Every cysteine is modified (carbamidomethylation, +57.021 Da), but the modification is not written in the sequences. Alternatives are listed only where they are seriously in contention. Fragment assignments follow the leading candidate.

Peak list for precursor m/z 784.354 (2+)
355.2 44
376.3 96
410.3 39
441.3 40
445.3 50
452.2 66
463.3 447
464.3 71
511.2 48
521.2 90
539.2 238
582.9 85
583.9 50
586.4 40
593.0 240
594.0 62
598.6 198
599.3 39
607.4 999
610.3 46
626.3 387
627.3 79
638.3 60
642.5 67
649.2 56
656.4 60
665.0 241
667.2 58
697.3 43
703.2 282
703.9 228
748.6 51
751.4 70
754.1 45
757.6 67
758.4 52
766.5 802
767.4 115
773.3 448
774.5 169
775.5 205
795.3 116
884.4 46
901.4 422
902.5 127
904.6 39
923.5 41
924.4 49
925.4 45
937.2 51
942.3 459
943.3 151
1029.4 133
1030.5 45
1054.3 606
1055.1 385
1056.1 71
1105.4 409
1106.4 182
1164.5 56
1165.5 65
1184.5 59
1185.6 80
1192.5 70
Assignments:
m/z 376.3: y3
m/z 463.3: y4
m/z 626.3: y5
m/z 773.3: y6
m/z 901.4: y7
m/z 1029.4: y8
m/z 607.4: y10²⁺
m/z 665.0: y11²⁺
m/z 355.2: b3
m/z 452.2: b4
m/z 539.2: b5
m/z 667.2: b6
m/z 795.3: b7
m/z 942.3: b8
m/z 1105.4: b9
m/z 1192.5: b10
m/z 445.3: y4-H2O
m/z 884.4: y7-NH3
m/z 521.2: b5-H2O
m/z 649.2: b6-H2O
m/z 924.4: b8-H2O
m/z 511.2: a5
m/z 775.5: precursor-H2O²⁺
m/z 464.3: y4 isotope
m/z 627.3: y5 isotope
m/z 902.5: y7 isotope
m/z 943.3: b8 isotope
m/z 1030.5: y8 isotope
m/z 1106.4: b9 isotope
Candidate sequences: {"(pyro)-QQDPSQQFYSTQK": "high, 99%"}
Monoisotopic mass: 1566.6951 Da
Intensity explained: 57%
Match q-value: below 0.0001

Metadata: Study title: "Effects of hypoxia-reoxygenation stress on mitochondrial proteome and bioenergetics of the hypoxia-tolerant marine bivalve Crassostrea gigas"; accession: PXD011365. organism=Magallana gigas. Recorded for this sample: material: gill mitochondria; extract: phosphoprotein-enriched mitochondrial proteins. Enzymatic digestion was performed using trypsin. Note that fragmentation was by CID. MS2 resolution: low (0.5 m/z tolerance).